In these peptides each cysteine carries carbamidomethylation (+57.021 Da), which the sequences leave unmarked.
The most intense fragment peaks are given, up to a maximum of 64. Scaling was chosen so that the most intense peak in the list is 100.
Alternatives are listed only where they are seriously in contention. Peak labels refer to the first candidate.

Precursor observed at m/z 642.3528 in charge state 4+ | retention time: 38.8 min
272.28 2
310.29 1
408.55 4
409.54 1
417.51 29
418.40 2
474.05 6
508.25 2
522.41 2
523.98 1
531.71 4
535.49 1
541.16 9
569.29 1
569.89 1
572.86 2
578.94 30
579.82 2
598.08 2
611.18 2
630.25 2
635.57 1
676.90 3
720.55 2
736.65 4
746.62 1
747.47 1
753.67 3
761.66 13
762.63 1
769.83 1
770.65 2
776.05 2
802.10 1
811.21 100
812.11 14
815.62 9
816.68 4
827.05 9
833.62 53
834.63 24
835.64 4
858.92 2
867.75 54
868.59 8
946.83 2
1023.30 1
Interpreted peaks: 417.51 [y7 2+]; 474.05 [y8 2+]; 508.25 [b15 3+]; 522.41 [y4]; 541.16 [b16 3+]; 578.94 [b17 3+]; 736.65 [y6]; 761.66 [b15 2+]; 811.21 [b16 2+]; 815.62 [y7-H2O]; 833.62 [y7]; 834.63 [y7 M+1]; 867.75 [b17 2+]; 946.83 [y8]
Putative peptide: IKASNTGAGDRFSTDVLPTLLVYK
Conf.: fairly high, 90%
Modified residues: none
Formula: C115H188N30O36
Precursor error: +0.7 ppm
Matched intensity: 79%
Cleavages seen: 5 of 23
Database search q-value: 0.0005
Species: Mus musculus
Precursor neutral mass: 2565.382 Da
Residues the ladder does not order: I1-D15, T19-L20, L21-K24

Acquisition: Taxonomy: Mus musculus. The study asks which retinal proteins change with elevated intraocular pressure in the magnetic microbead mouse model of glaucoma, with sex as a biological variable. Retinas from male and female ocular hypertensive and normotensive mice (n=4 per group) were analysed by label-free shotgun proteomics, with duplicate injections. The proteins were cleaved with trypsin. For these measurements the instrument was LTQ Orbitrap Velos. Fragment tolerance: 0.5 m/z.